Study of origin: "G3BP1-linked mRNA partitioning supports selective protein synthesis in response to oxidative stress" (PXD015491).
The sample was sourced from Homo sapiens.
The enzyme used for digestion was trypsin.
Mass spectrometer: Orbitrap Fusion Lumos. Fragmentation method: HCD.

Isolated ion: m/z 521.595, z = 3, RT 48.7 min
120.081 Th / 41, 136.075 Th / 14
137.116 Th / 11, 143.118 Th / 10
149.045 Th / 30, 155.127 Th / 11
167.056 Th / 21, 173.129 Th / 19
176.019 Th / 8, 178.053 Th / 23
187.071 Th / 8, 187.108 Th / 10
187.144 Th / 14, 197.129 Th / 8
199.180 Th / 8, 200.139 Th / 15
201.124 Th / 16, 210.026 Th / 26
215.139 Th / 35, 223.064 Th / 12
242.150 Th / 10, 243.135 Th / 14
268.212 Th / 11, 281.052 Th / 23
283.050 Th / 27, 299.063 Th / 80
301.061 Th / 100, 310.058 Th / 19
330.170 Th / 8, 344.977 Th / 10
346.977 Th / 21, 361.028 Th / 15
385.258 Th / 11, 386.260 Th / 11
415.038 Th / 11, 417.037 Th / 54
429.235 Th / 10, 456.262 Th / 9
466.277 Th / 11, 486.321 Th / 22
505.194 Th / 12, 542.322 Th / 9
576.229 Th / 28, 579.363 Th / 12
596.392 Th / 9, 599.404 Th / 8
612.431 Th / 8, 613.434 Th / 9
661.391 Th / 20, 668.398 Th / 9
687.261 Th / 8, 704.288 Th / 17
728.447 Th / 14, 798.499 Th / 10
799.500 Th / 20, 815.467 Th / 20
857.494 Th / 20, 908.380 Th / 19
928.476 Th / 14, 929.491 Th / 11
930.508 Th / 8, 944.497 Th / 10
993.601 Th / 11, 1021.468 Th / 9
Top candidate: ITDVIIGFQAC[+57.0215]C[+57.0215]R[+10.0083] [99%]
Mods: carbamidomethylation on C11, carbamidomethylation on C12 and a heavy SILAC label on R13 | Cleavages seen: 8 of 12 | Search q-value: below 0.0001 | Protein: Myosin-9 (MYH9, P35579) | Location: 779-791 | Neutral mass: 1561.763 Da
Ions assigned: {"imm F": 120.081, "b2": 215.139, "y4": 576.229, "y7": 908.380, "y5": 704.288, "a2": 187.144, "y3": 505.194, "b4": 429.235, "b5": 542.322, "y8": 1021.468, "b3": 330.170, "b2-H2O": 197.129, "y5-NH3": 687.261}